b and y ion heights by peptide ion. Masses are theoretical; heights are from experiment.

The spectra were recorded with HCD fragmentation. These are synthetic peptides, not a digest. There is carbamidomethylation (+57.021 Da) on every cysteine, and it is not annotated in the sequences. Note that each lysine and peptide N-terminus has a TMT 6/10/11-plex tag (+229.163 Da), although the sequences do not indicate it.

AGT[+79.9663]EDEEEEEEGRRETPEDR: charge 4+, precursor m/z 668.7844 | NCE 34
"175.12","100.00" = y1
"290.15","72.02" = y2
"301.21","6.00" = b1
"358.23","9.00" = b2
"372.52","37.01" = y9^3+
"415.54","31.01" = y10^3+
"451.72","11.00" = y7^2+
"458.55","21.00" = y11^3+
"501.57","43.99" = y12^3+
"516.24","18.01" = y4
"544.58","40.99" = y13^3+
"558.28","6.00" = y9^2+
"587.59","38.99" = y14^3+
"617.29","16.00" = y5
"622.80","8.00" = y10^2+
"630.61","93.99" = y15^3+
"685.95","8.00" = b15^3+
"687.32","10.00" = y11^2+
"711.96","27.00" = y17^3+
"751.85","6.00" = y12^2+
"783.31","24.00" = b5
"795.00","29.00" = b18^3+
"833.34","37.99" = b19^3+
"912.35","11.00" = b6
"1041.40","6.00" = b7

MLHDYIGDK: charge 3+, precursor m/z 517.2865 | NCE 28
"306.18","13.00" = b3^2+
"331.21","2.00" = y4^2+
"361.21","2.00" = b1
"363.69","100.00" = b4^2+
"376.28","16.00" = y1
"445.23","77.98" = b5^2+
"474.29","10.00" = b2
"491.30","11.00" = y2
"501.77","15.00" = b6^2+
"530.28","4.00" = b7^2+
"548.32","91.99" = y3
"587.79","2.00" = b8^2+
"611.35","6.00" = b3
"661.41","28.00" = y4
"726.38","10.00" = b4
"824.47","9.00" = y5
"889.44","4.00" = b5
"939.50","4.00" = y6

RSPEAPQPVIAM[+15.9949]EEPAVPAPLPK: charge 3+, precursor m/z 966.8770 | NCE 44
"237.17","2.00" = y2^2+
"350.20","5.00" = b4^2+
"376.28","18.99" = y1
"385.72","5.00" = b5^2+
"386.27","7.00" = b1
"434.25","6.00" = b6^2+
"473.33","100.00" = y2
"498.28","24.00" = b7^2+
"546.80","11.00" = b8^2+
"586.41","4.00" = y3
"596.34","13.00" = b9^2+
"652.88","5.00" = b10^2+
"683.47","13.00" = y4
"688.40","5.00" = b11^2+
"688.90","4.00" = y11^2+
"699.40","12.00" = b4
"770.44","8.00" = b5
"851.56","4.00" = y6
"867.49","2.00" = b6
"995.55","12.00" = b7
"1191.67","3.00" = b9
"1304.75","1.00" = b10

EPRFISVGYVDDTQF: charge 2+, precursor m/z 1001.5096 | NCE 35
"166.09","5.00" = y1
"294.14","6.00" = y2
"359.21","31.01" = b1
"529.81","5.00" = b7^2+
"558.32","14.00" = b8^2+
"612.37","4.00" = b3
"639.86","29.00" = b9^2+
"689.39","14.00" = b10^2+
"746.90","56.01" = b11^2+
"759.44","2.00" = b4
"804.42","100.00" = b12^2+
"854.94","16.00" = b13^2+
"872.52","3.00" = b5
"918.97","15.00" = b14^2+
"959.55","5.00" = b6
"1058.62","4.00" = b7
"1115.64","7.00" = b8
"1278.70","10.00" = b9
"1377.77","3.00" = b10
"1492.80","6.00" = b11
"1607.83","8.00" = b12
"1643.81","5.00" = y14

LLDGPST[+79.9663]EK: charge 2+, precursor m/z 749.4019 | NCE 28
"343.25","24.00" = b1
"376.28","25.00" = y1
"456.34","13.00" = b2
"505.32","29.00" = y2
"571.37","100.00" = b3
"628.39","7.00" = b4
"812.47","6.00" = b6
"870.42","2.00" = y5
"927.44","31.01" = y6
"1042.47","2.00" = y7
"1122.53","2.00" = b8
"1155.55","2.00" = y8

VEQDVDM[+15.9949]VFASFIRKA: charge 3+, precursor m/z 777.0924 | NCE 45
"329.24","52.00" = b1
"358.75","3.00" = y4^2+
"432.29","18.99" = y5^2+
"447.31","33.01" = y2
"458.28","50.98" = b2
"475.80","5.00" = y6^2+
"511.32","6.00" = y7^2+
"584.86","10.00" = y8^2+
"586.34","18.01" = b3
"603.41","5.00" = y3
"634.39","7.00" = y9^2+
"701.37","100.00" = b4
"716.50","4.00" = y4
"800.44","18.99" = b5
"863.57","6.00" = y5
"915.46","68.99" = b6
"950.60","14.00" = y6
"1021.64","13.00" = y7
"1062.50","5.00" = b7
"1168.70","18.01" = y8
"1267.77","6.00" = y9